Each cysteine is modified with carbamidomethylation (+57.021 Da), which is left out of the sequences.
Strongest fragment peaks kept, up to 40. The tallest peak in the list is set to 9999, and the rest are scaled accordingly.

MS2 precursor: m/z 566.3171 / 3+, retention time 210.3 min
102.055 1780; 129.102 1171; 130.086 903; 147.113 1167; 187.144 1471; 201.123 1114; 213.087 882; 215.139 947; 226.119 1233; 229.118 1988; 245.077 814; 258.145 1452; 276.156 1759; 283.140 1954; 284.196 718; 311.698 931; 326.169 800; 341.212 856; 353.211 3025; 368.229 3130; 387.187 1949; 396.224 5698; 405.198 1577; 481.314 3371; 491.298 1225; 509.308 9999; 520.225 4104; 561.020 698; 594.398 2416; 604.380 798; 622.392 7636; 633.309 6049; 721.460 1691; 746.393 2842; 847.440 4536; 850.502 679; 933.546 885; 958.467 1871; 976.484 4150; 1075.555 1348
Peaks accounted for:
y(1) +K 147.113
y(2) +E 276.156
y(3) +E 405.198
y(4) +D 520.225
y(5) +L 633.309
y(6) +L 746.393
y(7) +T 847.440
y(8) +E 976.484
y(9) +V 1075.555
b(3) +PGA 226.119
b(4) +G 283.140
b(5) +L 396.224
b(6) +L 509.308
b(7) +L 622.392
b(8) +V 721.460
b(9) +E 850.502
y(1)-H2O 129.102
y(1)-NH3 130.086
y(2)-H2O 258.145
y(3)-H2O 387.187
y(8)-H2O 958.467
b(6)-H2O 491.298
b(7)-H2O 604.380
b(10)-H2O 933.546
a(5) 368.229
a(6) 481.314
a(7) 594.398
int TL-CO 187.144
int VE-CO 201.123
int TL 215.139
int VE 229.118
int DE 245.077
int GLL 284.196
imm(E) 102.055
Peptide candidates:
* PGAGLLLVETLLDEEK - very high
Mods: none | Chemical formula: C76H129N17O26 | Theoretical neutral mass: 1695.9295 Da | Backbone bonds with an ion: 13 of 15 | Precursor neutral mass: 1695.929 Da | Order taken from the database: P1-A3

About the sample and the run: The biological material was derived from Homo sapiens. The sample was digested using trypsin. Fragmentation method: HCD.